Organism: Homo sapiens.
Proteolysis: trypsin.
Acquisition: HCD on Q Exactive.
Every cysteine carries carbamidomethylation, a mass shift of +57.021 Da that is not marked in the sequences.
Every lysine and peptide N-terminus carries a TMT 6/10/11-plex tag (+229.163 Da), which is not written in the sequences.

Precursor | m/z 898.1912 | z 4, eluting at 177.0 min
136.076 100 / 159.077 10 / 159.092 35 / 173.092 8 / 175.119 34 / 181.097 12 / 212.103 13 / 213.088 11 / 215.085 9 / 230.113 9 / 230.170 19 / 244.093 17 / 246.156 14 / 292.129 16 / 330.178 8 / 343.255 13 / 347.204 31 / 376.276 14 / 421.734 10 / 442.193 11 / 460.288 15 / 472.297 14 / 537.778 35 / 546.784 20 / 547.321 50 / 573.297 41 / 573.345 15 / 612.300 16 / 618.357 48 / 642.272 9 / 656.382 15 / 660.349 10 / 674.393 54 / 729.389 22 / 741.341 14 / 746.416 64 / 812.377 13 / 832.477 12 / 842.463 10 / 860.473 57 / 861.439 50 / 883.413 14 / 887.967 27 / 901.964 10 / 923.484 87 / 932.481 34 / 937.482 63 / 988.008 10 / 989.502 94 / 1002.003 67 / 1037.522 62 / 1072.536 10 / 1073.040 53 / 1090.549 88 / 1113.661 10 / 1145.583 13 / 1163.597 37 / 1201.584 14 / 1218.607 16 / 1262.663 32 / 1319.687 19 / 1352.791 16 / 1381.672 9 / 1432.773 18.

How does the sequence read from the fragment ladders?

The 4+ precursor at m/z 898.1912 corresponds to a neutral mass of 3588.736 Da.

From a start of water plus a proton (19.018), the y ions read from the C-terminal end:
y1 175.119: +156.101 = R
y2 246.156: +71.037 = A
y3 347.204: +101.048 = T
y4 460.288: +113.084 = L/I
y5 547.321: +87.033 = S
y6 618.357: +71.036 = A
y7 746.416: +128.059 = Q
y8 861.439: +115.023 = D
y9 932.481: +71.042 = A
y10 989.502: +57.021 = G
y11 1090.549: +101.047 = T
y12 1218.607: +128.058 = Q
y13 1381.672: +163.065 = Y
From the last y ion to the whole peptide (MH+): 2208.07 = an unresolved gap

Take a proton (1.007) as the start and read the b series from the N-terminus:
b1 343.255: +342.248 = L/I with the terminal +229.16
b2 472.297: +129.042 = E
b3 573.345: +101.048 = T
b4 674.393: +101.048 = T
b5 860.473: +186.080 = W
b(n) 1163.597: +303.124 = possibly M(+15.99) + R (order not shown)
b(n) 1262.663: +99.066 = V
b(n) 1319.687: +57.024 = G
b(n) 1432.773: +113.086 = L/I

Given the precursor mass, the b ion at 1432.773 and the y ion at 1381.672 break bonds that are 776.31 apart: an unresolved gap

These singly charged ions give only part of the sequence: LETTW(303.124 Da)VGL(776.31 Da)YQTGADQASLTAR. L stands for leucine or isoleucine, which have the same mass.

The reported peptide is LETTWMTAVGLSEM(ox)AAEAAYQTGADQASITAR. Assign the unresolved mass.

The gap of 303.124 is MTA, calculated 303.125.
The gap of 776.31 is SEM(ox)AAEAA, calculated 776.301.
The peptide's calculated mass is 3588.728 Da.

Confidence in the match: 99%
Peak assignments:
imm. Y: 136.076
TG internal: 159.077
imm. W: 159.092
TA internal: 173.092
y1: 175.119
QT-H2O internal: 212.103
QT internal: 230.113
whole tag: 230.170
DQ internal: 244.093
y2: 246.156
YQ internal: 292.129
y3-NH3: 330.178
b1: 343.255
y3: 347.204
y4: 460.288
b2: 472.297
y5: 547.321
b3: 573.345
y6: 618.357
b4-H2O: 656.382
b4: 674.393
y7-NH3: 729.389
y7: 746.416
a5: 832.477
b5-H2O: 842.463
b5: 860.473
y8: 861.439
y9: 932.481
y10: 989.502
y11-H2O: 1072.536
y11: 1090.549
b8-H2O: 1145.583
b8: 1163.597
y12-NH3: 1201.584
y12: 1218.607
b9: 1262.663
b10: 1319.687
y13: 1381.672
b11: 1432.773